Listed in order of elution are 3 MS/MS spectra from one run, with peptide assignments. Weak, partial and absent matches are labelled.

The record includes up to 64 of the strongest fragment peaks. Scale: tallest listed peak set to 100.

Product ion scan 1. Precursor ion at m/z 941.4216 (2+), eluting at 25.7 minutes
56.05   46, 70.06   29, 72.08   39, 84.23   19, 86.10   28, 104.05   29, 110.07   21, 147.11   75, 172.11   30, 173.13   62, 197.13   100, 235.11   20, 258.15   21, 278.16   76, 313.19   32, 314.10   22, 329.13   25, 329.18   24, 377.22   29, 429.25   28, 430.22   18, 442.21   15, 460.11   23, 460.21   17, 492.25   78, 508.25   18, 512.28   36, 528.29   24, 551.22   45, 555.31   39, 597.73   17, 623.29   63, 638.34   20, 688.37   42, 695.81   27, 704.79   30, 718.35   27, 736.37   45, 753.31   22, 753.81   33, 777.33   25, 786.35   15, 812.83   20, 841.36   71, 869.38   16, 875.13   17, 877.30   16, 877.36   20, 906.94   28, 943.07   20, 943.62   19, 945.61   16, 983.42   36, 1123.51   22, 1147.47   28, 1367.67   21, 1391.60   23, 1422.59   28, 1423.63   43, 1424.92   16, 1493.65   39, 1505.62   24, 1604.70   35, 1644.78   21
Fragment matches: -
Peptide candidates: none found

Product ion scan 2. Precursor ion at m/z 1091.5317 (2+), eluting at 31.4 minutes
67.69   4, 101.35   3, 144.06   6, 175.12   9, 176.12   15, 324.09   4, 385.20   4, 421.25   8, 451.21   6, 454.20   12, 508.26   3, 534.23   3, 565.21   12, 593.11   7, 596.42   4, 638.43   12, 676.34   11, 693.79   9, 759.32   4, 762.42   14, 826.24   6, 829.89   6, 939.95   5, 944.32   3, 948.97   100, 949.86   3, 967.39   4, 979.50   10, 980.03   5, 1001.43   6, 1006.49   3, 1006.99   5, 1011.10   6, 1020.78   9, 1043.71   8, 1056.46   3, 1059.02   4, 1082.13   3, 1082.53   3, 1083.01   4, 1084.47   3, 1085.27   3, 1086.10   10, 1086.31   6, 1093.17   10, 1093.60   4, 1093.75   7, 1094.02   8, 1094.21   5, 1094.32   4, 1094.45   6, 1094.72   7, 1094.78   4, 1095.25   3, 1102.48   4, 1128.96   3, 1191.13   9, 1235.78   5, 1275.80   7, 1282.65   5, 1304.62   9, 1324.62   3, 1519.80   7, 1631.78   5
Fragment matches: y1 at 175.12 | y3 at 421.25 | b5 at 534.23 | y8 at 979.50 | y18++ at 1006.49 | y18++ isotope at 1006.99 | precursor-H2O++ at 1082.53 | precursor-NH3++ at 1083.01 | y14 at 1519.80 | y15-NH3 at 1631.78
Peptide candidates:
1. VADPIEVGIAAEGLQEMFVR plus a calcium ion in place of two protons (+37.947 Da), site not determined 40%

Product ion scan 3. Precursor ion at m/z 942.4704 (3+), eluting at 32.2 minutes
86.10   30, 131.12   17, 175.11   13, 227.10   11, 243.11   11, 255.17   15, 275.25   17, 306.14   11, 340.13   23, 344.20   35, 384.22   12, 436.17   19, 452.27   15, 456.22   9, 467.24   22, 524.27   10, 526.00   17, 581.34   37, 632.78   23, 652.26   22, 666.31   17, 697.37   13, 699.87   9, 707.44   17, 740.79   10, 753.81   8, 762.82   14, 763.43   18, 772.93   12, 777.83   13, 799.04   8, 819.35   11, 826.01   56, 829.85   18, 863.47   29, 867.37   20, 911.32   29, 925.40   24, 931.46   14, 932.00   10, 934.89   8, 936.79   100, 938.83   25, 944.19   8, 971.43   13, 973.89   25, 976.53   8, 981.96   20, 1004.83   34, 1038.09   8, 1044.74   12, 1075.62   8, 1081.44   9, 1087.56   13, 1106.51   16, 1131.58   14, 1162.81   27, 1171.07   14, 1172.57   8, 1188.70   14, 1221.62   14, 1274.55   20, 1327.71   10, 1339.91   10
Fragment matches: imm L/I at 86.10 | b2 at 255.17 | b3 at 384.22 | y4 at 524.27 | y10-NH3++ at 632.78 | y12-NH3++ at 753.81 | b13++ at 772.93 | y13++ at 819.35 | b7 at 863.47 | y14-NH3++ at 867.37 | precursor-NH3+++ at 936.79 | b8 at 976.53 | y16++ at 981.96 | b9 at 1075.62 | y19++ at 1171.07 | b10 at 1188.70 | y20++ at 1221.62
Peptide candidates:
1. [Formyl]-IIETLQHIVLNNQQDFHDDVSYR 30%

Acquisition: The proteins had been digested by trypsin. The technique used to fragment the peptides was CID.